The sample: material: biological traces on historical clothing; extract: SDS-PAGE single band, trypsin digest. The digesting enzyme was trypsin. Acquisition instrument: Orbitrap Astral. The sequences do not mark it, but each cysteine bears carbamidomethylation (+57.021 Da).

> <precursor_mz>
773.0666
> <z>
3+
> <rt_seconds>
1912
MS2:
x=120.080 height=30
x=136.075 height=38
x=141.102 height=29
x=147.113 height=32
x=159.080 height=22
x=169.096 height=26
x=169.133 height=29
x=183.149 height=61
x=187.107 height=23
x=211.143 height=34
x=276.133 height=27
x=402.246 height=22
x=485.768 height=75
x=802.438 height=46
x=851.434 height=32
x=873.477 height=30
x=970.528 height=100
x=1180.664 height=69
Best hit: GQTIADSMGYIPLPASVVDQVR (60%)
Neutral mass: 2316.178 Da
Explained peaks:
136.075: immonium Y
141.102: internal PA-CO
169.096: internal PA
183.149: internal IP-CO
187.107: internal SV
211.143: internal IP
402.246: y3
485.768: y9 2+
802.438: y7
873.477: y8
970.528: y9
1180.664: y11